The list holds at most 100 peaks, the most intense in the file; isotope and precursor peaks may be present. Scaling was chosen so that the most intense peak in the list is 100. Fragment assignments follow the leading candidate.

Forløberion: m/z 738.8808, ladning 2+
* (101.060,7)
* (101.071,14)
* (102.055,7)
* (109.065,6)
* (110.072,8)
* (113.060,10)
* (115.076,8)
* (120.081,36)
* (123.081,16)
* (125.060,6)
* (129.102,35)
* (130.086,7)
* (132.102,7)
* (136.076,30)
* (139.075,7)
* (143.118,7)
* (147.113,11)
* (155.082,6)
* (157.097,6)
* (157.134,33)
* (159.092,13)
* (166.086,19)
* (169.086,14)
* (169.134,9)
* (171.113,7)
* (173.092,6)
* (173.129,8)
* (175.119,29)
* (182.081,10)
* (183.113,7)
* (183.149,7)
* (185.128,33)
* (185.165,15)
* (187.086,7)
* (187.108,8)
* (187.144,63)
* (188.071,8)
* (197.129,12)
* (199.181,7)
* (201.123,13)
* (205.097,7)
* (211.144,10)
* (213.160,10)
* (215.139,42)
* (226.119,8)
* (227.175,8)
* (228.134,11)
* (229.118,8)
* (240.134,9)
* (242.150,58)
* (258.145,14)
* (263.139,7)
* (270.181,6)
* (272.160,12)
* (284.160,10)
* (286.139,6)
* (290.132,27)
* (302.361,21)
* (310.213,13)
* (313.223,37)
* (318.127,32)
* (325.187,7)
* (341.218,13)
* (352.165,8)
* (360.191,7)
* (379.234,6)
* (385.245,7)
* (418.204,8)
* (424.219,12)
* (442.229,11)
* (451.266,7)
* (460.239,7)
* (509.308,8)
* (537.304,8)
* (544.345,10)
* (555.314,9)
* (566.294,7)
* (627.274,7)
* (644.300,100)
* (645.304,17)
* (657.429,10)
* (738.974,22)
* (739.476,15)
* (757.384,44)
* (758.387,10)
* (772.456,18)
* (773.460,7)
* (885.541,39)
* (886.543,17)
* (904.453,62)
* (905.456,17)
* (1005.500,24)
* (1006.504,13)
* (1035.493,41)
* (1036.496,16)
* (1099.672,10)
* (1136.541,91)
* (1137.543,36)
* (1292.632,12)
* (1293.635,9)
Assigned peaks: Imm-Q (101.07), Imm-E (102.06), Imm-F (120.08), a2+ (157.13), y1+ (175.12), b2+ (185.13), int(GVT-H2O) (240.13), b3+ (242.15), int(GVT) (258.15), int(LGV) (270.18), a4+ (313.22), b4+ (341.22), y3+ (418.20), y5-NH3+ (627.27), y5+ (644.30), y5+ iso1 (645.30), y6+ (757.38), y6+ iso1 (758.39), y7+ (904.45), y7+ iso1 (905.46), y8+ (1035.49), y8+ iso1 (1036.50), y9+ (1136.54), y9+ iso1 (1137.54), y11+ (1292.63), y11+ iso1 (1293.64)
Best candidate: ALGVTMFLPEQDR
Assignment confidence: 99%
Mass error: +1.9 ppm | Protein match: ATP-dependent zinc metalloprotease FtsH (ftsH, A0AAN5T7W4) | Protein positions: 446-458 | Species: Legionella pneumophila | Measured neutral mass: 1475.747 Da

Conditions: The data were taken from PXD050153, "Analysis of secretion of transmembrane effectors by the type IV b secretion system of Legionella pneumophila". Taxon: Legionella pneumophila. Protein cleavage by trypsin. The instrument in this experiment was Q Exactive; ions were fragmented by HCD.